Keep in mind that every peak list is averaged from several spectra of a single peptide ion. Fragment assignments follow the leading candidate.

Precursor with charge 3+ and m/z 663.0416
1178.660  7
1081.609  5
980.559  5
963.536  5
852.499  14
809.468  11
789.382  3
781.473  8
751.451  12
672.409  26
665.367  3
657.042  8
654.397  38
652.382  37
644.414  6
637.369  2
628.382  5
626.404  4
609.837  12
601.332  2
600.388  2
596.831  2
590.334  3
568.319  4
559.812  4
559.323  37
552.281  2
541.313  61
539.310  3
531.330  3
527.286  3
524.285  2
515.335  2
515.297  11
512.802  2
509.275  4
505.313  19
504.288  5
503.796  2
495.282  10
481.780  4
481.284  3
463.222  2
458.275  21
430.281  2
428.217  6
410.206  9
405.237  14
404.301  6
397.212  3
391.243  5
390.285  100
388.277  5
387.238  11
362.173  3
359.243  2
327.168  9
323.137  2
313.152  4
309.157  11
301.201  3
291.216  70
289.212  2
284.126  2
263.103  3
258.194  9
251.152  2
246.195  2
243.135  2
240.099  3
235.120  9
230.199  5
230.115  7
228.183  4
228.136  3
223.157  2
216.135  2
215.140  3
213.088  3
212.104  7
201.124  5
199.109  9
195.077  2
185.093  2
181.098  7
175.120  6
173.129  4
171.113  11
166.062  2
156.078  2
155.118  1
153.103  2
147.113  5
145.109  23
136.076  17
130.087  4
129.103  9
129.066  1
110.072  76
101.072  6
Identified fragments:
m/z 291.216: y1 +K[iTRAQ4plex]
m/z 390.285: y2 +V
m/z 505.313: y3 +D
m/z 652.382: y4 +F
m/z 751.451: y5 +V
m/z 852.499: y6 +T
m/z 980.559: y7 +Q
m/z 1081.609: y8 +T
m/z 1178.660: y9 +P
m/z 258.194: b1 +[iTRAQ4plex]-L
m/z 387.238: b2 +E
m/z 458.275: b3 +A
m/z 559.323: b4 +T
m/z 672.409: b5 +L
m/z 809.468: b6 +H
m/z 405.237: b6++
m/z 504.288: b8++ +PT
m/z 568.319: b9++ +Q
m/z 963.536: y7-NH3
m/z 481.780: y7-H2O++
m/z 654.397: b5-H2O
m/z 495.282: b8-H2O++
m/z 609.837: b10-H2O++
m/z 230.199: a1
m/z 359.243: a2
m/z 430.281: a3
m/z 531.330: a4
m/z 644.414: a5
m/z 781.473: a6
m/z 657.042: p-H2O+++
m/z 171.113: int. PT-CO
m/z 173.129: int. TV-CO
m/z 181.098: int. PT-H2O
m/z 199.109: int. PT
m/z 201.124: int. TV
m/z 212.104: int. TQ-H2O
m/z 215.140: int. TL
m/z 223.157: int. LH-CO
m/z 230.115: int. TQ
m/z 235.120: int. HP
m/z 251.152: int. LH
m/z 263.103: int. FD
m/z 309.157: int. PTQ-H2O
m/z 327.168: int. PTQ
m/z 362.173: int. VFD
m/z 428.217: int. PTQT
m/z 463.222: int. TVFD
m/z 527.286: int. PTQTV
m/z 101.072: Q immonium
m/z 110.072: H immonium
m/z 145.109: intact tag
Top hit: [iTRAQ4plex]-LEATLHPTQTVFDVK[iTRAQ4plex] - secure
Molecular formula: C85[13C]6H147N21[15N]2O26; Intensity explained: 75%

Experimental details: This sample is of Plasmodium falciparum origin. The peptide ions were fragmented by HCD.